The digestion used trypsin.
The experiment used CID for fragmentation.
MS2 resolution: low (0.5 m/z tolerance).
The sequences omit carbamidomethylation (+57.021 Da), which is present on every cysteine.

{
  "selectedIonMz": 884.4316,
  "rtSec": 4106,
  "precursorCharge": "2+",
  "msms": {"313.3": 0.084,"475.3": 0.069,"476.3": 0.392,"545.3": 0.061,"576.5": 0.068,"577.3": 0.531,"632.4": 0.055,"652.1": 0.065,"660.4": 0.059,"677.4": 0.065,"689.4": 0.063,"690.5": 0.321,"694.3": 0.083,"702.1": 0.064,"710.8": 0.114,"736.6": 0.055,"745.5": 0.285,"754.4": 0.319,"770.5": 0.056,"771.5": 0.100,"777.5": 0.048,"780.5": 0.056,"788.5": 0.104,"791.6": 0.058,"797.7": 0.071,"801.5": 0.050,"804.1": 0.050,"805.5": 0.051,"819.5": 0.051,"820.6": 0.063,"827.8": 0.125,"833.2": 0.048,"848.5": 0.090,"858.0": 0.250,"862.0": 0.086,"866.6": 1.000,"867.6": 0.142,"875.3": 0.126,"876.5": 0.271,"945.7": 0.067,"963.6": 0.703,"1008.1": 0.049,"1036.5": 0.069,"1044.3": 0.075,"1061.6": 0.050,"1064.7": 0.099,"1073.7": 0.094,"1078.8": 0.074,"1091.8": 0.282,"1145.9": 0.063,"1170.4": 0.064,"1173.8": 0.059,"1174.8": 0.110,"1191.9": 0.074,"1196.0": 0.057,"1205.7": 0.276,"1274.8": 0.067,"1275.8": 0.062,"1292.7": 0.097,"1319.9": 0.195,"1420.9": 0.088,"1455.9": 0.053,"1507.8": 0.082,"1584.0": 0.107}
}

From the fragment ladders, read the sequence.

The 2+ precursor at m/z 884.4316 corresponds to a neutral mass of 1766.849 Da.

Starting from water plus a proton (19.018), the y series reads from the C-terminus:
y2 313.3: +294.3 = a gap that may be F + F, or F + M(+15.99), or M + Y, or M(+15.99) + M(+15.99) (this step gives no order)
y3 476.3: +163.0 = Y
y4 577.3: +101.0 = T
y5 690.5: +113.2 = L/I
y6 819.5: +129.0 = E
y7 876.5: +57.0 = G
y8 963.6: +87.1 = S
y9 1091.8: +128.2 = K/Q
y10 1205.7: +113.9 = N
y11 1319.9: +114.2 = N
y12 1420.9: +101.0 = T
y13 1507.8: +86.9 = S
Mass difference, last y ion to MH+: 260.1 = a gap that may be E + M, or F + L/I, or L/I + M(+15.99), or P + Y (this step gives no order)

b series, read from the N-terminus, starting from a proton (1.007):
b? 677.4: +676.4 = residues left unassigned
b? 805.5: +128.1 = K/Q
b? 1078.8: +273.3 = a gap that may be C(+57.02) + L/I, or S + W (this step gives no order)
b? 1191.9: +113.1 = L/I
b? 1292.7: +100.8 = T
b? 1455.9: +163.2 = Y
b? 1584.0: +128.1 = K/Q
MH+ minus water minus the last b ion: 165.8 = residues left unassigned

Result: [gap 260.1]STNN(K/Q)SGELTY(K/Q)[gap 165.8], incomplete where a mass is shown. Any L could be I.

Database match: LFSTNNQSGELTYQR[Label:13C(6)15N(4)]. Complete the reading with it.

Gap 260.1 -> LF (260.152)
Gap 165.8 -> R[Label:13C(6)15N(4)] (166.109)
The whole peptide comes to 1766.846 Da, against 1766.849 measured.

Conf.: confident, 99%
Annotated peaks: y2 313.3; y3 476.3; b5-18 545.3; y4 577.3; b6-17 660.4; b6 677.4; y5 690.5; y13-18(2+) 745.5; y13(2+) 754.4; a7 777.5; b7-17 788.5; y6-18 801.5; b7 805.5; y6 819.5; y14(2+) 827.8; y7 876.5; y8-18 945.7; y8 963.6; b10-17 1061.6; y9-18 1073.7; b10 1078.8; y9 1091.8; b11-18 1173.8; b11-17 1174.8; b11 1191.9; y10 1205.7; b12-18 1274.8; b12 1292.7; y11 1319.9; y12 1420.9; b13 1455.9; y13 1507.8; b14 1584.0